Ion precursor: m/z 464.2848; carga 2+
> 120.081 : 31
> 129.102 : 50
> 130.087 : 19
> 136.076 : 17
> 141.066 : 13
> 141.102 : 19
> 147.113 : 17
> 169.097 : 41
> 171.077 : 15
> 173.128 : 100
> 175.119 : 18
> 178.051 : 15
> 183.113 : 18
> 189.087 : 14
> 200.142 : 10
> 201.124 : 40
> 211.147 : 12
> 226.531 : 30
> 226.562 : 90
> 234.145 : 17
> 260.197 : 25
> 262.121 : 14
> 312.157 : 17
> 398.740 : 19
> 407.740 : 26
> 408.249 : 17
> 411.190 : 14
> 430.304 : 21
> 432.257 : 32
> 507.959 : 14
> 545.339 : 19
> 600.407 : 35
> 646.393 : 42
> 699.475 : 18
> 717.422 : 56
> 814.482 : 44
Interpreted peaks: y1 (175.119), y4 (432.257), y5 (545.339), y6 (646.393), y7 (717.422), y8 (814.482), y8²⁺ (407.740), b2 (211.147), y8-H2O²⁺ (398.740)
Top candidate: IPATLGLSR (secure)
PTMs: none
Molecular formula: C41H74N12O12
Monoisotopic mass: 926.5549 Da
Error: +0.1 ppm
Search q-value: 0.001
Precursor neutral mass: 926.555 Da
Residues the ladder does not order: G6-S8

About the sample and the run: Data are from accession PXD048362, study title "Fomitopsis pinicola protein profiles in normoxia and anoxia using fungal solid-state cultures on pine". The sample analysed here came from Fomitopsis pinicola. The digestion used trypsin. The experiment used Orbitrap Exploris 480 as its mass spectrometer.